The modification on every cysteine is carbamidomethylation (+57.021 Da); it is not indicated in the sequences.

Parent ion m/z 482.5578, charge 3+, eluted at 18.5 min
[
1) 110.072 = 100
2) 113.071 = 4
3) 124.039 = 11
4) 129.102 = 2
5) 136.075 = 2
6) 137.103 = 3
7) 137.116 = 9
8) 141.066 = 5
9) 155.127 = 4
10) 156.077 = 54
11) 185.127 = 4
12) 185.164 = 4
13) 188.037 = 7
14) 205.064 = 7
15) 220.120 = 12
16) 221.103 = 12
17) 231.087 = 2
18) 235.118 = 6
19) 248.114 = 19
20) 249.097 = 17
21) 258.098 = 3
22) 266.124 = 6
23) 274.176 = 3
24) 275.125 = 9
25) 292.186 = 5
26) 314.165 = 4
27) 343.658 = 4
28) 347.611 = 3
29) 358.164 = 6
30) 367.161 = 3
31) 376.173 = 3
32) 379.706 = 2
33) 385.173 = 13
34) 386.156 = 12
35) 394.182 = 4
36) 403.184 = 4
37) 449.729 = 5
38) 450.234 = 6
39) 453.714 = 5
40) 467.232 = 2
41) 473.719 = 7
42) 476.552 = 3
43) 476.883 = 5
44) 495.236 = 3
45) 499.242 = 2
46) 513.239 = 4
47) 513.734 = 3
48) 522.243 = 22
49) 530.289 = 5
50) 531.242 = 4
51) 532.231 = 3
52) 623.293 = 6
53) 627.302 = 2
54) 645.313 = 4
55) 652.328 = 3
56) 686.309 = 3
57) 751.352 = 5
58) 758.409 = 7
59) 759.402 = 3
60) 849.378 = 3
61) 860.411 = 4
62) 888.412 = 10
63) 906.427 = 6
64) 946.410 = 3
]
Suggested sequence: QHHPPYHQQHH
Match probability: 99%
Mods: none
Chemical formula: C64H84N24O16
Mass error: +1.3 ppm
Intensity explained: 64%
Bonds covered: 8 of 10
Protein: Splicing factor, proline- and glutamine-rich (SFPQ, P23246)
Order taken from the database: Q1-H2, Q9-H10
Labelled peaks:
110.072: imm H
156.077: y1
522.243: y8^2
248.114: b2-H2O
249.097: b2-NH3
385.173: b3-H2O
386.156: b3-NH3
275.125: y4^2
473.719: y7^2
266.124: b2
623.293: internal PPYHQ
235.118: internal HP
751.352: internal PPYHQQ
476.883: precursor-NH3^3
513.239: b8^2
343.658: y5^2
403.184: b3
531.242: y4-H2O
394.182: y9^3
686.309: y5
513.734: y8-NH3^2
476.552: precursor-H2O^3
495.236: internal HPPY
946.410: y7
849.378: y6
532.231: y4-NH3
136.075: imm Y

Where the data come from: Sample species: Homo sapiens. Experimental condition: material: formalin-fixed paraffin-embedded tumor tissue; clinical group: diffuse large B-cell lymphoma; mixed: patient tumor and super-SILAC cell line standard; extract: tryptic peptides, strong anion exchange fractionation. Peptides were fragmented with HCD.